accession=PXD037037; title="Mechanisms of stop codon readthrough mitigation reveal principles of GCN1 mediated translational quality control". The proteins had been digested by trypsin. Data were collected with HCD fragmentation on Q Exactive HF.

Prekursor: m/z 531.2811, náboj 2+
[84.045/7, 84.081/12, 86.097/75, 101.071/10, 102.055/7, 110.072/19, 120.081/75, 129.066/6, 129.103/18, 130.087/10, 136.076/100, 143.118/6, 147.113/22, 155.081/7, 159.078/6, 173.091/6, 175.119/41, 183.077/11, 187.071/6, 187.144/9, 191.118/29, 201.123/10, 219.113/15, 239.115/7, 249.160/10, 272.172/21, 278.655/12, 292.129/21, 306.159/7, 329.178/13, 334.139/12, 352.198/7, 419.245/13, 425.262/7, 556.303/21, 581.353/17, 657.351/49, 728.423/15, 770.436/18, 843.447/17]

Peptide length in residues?
9 amino acid residues.

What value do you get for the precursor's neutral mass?
The value is 1060.548 Da, the product of (m/z − 1.00728) and 2.

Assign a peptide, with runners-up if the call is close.
FADFGVLHR
Chance of being right: 99%

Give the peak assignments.
m/z 86.10: imm(L/I)
m/z 110.07: imm(H)
m/z 120.08: imm(F)
m/z 159.08: int. AD-CO
m/z 175.12: y1
m/z 187.07: int. AD
m/z 191.12: a2
m/z 219.11: b2
m/z 334.14: b3
m/z 425.26: y3
m/z 581.35: y5
m/z 728.42: y6
m/z 843.45: y7